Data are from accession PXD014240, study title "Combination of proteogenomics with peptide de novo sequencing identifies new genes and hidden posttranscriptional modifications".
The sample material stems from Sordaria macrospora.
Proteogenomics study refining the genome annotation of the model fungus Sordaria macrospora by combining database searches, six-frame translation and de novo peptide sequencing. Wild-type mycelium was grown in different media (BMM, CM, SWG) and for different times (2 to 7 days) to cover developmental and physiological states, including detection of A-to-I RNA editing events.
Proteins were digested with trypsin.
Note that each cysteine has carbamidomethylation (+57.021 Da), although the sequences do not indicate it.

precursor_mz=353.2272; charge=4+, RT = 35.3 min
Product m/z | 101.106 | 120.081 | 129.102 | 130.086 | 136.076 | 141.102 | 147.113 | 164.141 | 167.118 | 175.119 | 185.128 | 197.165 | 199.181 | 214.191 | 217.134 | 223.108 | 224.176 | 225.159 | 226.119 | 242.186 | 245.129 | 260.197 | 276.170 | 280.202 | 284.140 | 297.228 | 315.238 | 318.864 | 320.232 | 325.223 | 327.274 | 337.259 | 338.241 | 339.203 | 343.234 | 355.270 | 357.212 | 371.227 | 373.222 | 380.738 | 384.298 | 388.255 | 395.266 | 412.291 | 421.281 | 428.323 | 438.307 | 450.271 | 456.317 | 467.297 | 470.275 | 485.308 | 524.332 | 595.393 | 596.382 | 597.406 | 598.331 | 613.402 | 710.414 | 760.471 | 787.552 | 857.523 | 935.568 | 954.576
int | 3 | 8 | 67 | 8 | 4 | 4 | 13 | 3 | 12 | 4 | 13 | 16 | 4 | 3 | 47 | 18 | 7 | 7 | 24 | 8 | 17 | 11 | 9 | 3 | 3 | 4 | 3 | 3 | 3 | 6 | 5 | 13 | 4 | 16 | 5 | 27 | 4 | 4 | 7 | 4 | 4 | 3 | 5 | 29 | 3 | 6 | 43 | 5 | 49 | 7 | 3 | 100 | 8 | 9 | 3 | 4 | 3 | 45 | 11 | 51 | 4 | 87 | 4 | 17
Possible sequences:
1) KLITPPFKPQLK - 99%
Molecular formula: C69H116N16O15
Monoisotopic mass: 1408.8806 Da
Precursor mass error: -0.6 ppm
Explained intensity: 79%
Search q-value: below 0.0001
From protein: non-specific serine/threonine protein kinase (SMACR_02921, A0A8S8ZXD3)
Residues: 571-582
Taxon: Sordaria macrospora
Residues whose order the peaks leave open: K1-L2
Fragment annotation: y4 = 485.308, y7 = 857.523, y1-H2O = 129.102, y6 = 760.471, b4 = 456.317, internal PF-CO = 217.134, y5 = 613.402, b4-H2O = 438.307, b3 = 355.270, internal PQ = 226.119, y8 = 954.576, internal PF = 245.129, internal PQL = 339.203, b3-H2O = 337.259, y1 = 147.113, y2 = 260.197, internal FK = 276.170, y1-NH3 = 130.086, imm F = 120.081, b2 = 242.186, b2-NH3 = 225.159, y4-H2O = 467.297, internal PFK = 373.222, b2-H2O = 224.176, a4 = 428.323, a3 = 327.274, y3-NH3 = 371.227, b3-NH3 = 338.241, y6(2+) = 380.738, internal PPFK = 470.275, y8(3+) = 318.864, a1 = 101.106, y5-NH3 = 596.382, y3 = 388.255, a2 = 214.191, internal PFKPQ = 598.331